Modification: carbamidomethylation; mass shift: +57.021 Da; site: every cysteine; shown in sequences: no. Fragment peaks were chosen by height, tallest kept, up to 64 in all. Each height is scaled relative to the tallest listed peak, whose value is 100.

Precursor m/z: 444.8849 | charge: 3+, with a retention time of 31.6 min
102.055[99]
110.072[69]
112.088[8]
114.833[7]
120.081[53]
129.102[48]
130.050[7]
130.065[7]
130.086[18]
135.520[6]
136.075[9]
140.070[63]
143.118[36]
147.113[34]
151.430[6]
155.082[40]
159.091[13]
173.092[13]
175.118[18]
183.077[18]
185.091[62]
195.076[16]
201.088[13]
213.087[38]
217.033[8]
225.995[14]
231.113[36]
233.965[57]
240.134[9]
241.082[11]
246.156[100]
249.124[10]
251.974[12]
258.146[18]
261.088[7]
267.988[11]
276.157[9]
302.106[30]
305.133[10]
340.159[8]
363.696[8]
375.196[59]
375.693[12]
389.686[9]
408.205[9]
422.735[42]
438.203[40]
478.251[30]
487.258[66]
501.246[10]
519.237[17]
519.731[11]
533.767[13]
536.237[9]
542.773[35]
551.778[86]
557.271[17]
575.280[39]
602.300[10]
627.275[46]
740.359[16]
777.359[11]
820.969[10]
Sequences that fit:
1. ETEERLEAEAR: 0.99
PTMs: none
Chemical formula: C53H89N17O23
Theoretical neutral mass: 1331.6317 Da
Error: +0.9 ppm
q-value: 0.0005
Observed mass: 1331.633 Da
Assigned peaks: y2 (246.156), a1 (102.055), y9++ (551.778), y8++ (487.258), y3 (375.196), b5-H2O (627.275), y7++ (422.735), y5 (575.280), b2-H2O (213.087), y9-H2O++ (542.773), y8-H2O++ (478.251), int EA-H2O (183.077), y1 (175.118), y5-H2O (557.271), b6-H2O (740.359), int EA-CO (173.092), int EA (201.088), y10++ (602.300), immonium R-NH3 (112.088)

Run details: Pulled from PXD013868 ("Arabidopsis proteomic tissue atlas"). Source species: Arabidopsis thaliana. Protease for the digest: trypsin. Spectra were acquired by HCD fragmentation; the instrument was Q Exactive HF.